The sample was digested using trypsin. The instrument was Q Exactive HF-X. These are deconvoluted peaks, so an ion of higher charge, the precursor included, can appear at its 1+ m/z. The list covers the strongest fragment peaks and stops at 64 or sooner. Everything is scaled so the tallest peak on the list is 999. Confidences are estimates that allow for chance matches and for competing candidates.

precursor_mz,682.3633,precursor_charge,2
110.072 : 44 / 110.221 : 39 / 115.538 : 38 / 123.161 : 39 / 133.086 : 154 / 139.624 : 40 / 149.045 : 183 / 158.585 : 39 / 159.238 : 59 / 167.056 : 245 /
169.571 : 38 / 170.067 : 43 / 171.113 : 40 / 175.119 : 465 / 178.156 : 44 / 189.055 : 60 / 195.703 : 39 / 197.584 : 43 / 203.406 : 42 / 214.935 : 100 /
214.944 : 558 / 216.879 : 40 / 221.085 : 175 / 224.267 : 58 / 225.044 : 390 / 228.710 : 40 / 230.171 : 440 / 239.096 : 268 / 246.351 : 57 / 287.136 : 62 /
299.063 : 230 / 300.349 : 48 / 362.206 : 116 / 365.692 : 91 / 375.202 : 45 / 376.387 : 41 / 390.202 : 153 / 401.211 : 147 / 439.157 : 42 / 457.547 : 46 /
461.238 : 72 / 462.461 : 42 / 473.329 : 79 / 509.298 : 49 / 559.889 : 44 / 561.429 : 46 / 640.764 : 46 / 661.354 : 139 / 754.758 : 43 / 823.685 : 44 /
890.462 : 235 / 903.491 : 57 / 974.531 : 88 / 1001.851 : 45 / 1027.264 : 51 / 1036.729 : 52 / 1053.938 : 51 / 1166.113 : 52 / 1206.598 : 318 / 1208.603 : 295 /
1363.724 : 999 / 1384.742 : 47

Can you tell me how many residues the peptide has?
A total of 11 residues.

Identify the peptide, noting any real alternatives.
1. [TMT6plex]-C[Carbamidomethyl]ATVSAAVAER 99%

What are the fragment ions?
parent 1363.724, y1 175.119, tag ion 230.171, b7 890.462, b1 390.202, b4 661.354, a1 362.206, y10 974.531, b2 461.238, y2-NH3 287.136, y9 903.491, y3 375.202